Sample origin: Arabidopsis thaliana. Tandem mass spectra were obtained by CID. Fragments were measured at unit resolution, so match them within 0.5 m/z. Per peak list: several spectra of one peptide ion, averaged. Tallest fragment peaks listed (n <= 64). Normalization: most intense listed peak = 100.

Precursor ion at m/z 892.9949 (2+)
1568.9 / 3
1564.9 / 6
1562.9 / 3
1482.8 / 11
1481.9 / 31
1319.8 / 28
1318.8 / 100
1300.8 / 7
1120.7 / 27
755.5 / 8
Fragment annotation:
  755.5 y4
  1300.8 y10-17
Candidates, best first: {"(itraq8)-YPTPPAVC(cam)SGK(itraq8)": "60%", "none of these": "40%"}